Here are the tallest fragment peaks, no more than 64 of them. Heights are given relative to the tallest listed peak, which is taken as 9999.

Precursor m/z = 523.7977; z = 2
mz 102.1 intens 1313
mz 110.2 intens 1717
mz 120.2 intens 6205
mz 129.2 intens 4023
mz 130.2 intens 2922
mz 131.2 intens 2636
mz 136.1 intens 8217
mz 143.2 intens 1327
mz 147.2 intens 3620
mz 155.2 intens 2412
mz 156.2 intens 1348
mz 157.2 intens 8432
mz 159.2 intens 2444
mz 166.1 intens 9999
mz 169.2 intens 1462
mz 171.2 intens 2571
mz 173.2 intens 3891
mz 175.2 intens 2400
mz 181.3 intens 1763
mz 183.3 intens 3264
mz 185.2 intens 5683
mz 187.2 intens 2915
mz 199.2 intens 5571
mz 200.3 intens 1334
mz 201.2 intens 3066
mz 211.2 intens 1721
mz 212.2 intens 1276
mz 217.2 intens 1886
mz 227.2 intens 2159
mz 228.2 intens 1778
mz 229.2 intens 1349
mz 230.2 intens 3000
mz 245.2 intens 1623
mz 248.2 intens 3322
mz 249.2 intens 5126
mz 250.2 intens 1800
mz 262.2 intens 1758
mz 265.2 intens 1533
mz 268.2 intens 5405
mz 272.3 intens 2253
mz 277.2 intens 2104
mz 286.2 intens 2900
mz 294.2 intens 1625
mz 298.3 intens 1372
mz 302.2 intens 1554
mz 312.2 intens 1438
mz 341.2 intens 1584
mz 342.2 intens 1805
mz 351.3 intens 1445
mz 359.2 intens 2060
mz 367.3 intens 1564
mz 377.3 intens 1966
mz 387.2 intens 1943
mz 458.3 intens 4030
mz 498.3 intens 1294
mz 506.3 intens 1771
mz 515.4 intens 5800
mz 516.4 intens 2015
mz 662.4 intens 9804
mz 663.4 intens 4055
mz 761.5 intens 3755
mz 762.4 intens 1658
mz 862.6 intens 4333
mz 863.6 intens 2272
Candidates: {"SPTVFGPLTK": "99%"}
Mass error: +0.0 ppm | Bonds covered: 7 of 9 | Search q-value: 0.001 | Source protein: Sterol carrier protein 2 (408904, A0A7M7H2V0) | Peptide ends: one end was not made by the enzyme
Peak labels: 120.2 -> immonium F; 129.2 -> y1-H2O+; 147.2 -> y1+; 157.2 -> a2+; 185.2 -> b2+; 248.2 -> y2+; 268.2 -> b3-H2O+; 286.2 -> b3+; 367.3 -> b4-H2O+; 458.3 -> y4+; 498.3 -> y5-NH3+; 515.4 -> y5+; 516.4 -> y5+ iso1; 662.4 -> y6+; 663.4 -> y6+ iso1; 761.5 -> y7+; 762.4 -> y7+ iso1; 862.6 -> y8+; 863.6 -> y8+ iso1

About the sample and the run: The sample derives from Apis mellifera. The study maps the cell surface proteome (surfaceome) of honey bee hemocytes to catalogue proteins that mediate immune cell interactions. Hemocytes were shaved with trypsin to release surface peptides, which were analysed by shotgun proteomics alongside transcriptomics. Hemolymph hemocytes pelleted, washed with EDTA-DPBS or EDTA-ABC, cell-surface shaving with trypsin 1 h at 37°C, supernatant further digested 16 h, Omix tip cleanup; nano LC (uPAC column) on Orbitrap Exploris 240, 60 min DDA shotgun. Conditions of this sample: material: hemocytes; extract: cell-surface tryptic shaving peptides. Digestion protease: trypsin. The fragmentation method was HCD, and the measurements were made on Orbitrap Exploris 240. Low-resolution MS/MS; allow 0.5 m/z on fragment masses.